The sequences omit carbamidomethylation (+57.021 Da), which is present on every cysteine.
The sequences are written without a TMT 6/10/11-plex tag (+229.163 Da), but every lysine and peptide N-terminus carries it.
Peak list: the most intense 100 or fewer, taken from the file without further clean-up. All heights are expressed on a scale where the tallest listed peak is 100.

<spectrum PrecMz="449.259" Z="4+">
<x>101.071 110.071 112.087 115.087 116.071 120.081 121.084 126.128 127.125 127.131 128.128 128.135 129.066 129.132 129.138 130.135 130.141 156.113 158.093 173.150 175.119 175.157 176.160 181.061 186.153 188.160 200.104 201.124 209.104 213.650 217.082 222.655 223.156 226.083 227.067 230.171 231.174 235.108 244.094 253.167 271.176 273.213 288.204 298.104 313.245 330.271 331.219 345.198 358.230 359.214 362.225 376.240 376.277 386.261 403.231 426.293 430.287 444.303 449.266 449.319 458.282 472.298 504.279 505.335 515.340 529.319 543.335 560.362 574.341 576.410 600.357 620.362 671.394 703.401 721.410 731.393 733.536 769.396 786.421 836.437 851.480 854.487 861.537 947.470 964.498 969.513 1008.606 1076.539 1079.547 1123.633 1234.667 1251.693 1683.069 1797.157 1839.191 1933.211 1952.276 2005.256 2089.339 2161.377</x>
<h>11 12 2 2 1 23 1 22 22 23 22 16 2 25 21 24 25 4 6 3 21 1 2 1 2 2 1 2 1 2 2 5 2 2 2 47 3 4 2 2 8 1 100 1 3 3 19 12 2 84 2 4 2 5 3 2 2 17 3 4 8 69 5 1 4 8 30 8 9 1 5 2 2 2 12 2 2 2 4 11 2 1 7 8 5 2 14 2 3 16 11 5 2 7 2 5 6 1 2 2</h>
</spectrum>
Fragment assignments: 288.204 y2+ | 359.214 b1+ | 472.298 b2+ | 230.171 cleaved tag | 543.335 b3+ | 130.141 reporter ion | 129.132 reporter ion | 130.135 reporter ion | 127.131 reporter ion | 120.081 imm F | 128.128 reporter ion | 126.128 reporter ion | 127.125 reporter ion | 175.119 y1+ | 129.138 reporter ion | 331.219 a1+ | 444.303 a2+ | 1123.633 y7+ | 128.135 reporter ion | 1008.606 y6+ | 721.410 internal-DFKT | 1234.667 y8-NH3+ | 101.071 imm Q | 574.341 internal-KTD | 271.176 y2-NH3+ | 861.537 y5+ | 158.093 y1-NH3+ | 504.279 y4+ | 1251.693 y8+ | 786.421 b5+ | 515.340 a3+ | 403.231 y3+ | 231.174 cleaved tag 13C | 620.362 internal-DFK | 671.394 b4+ | 769.396 b5-NH3+ | 112.087 imm R-NH3 | 244.094 internal-QD | 217.082 internal-TD | 505.335 internal-FK | 121.084 imm F 13C | 200.104 internal-AQ
Candidates:
#1 EIAQDFKTDLR 99%
Modifications: only the fixed ones
Intensity explained: 79%
Backbone bonds with an ion: 10 of 10
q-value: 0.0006
Precursor neutral mass: 1793.007 Da
Order taken from the database: none

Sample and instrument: Organism(s): Homo sapiens. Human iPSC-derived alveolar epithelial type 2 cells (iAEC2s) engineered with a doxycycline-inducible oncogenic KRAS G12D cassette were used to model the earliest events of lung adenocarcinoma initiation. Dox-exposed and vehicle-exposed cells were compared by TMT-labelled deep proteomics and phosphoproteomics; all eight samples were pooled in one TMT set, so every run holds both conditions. Sample details: strain: iPSC line with NKX2-1 GFP and SFTPC tdTomato reporters; material: iPSC-derived alveolar epithelial type 2 cells; genotype: doxycycline-inducible KRAS G12D in AAVS1; extract: whole proteome; tmt mix: doxycycline vs vehicle. Protein digestion was performed with trypsin. Spectra were acquired on Q Exactive HF-X. Fragment peaks have been charge-reduced to 1+ wherever their charge could be determined.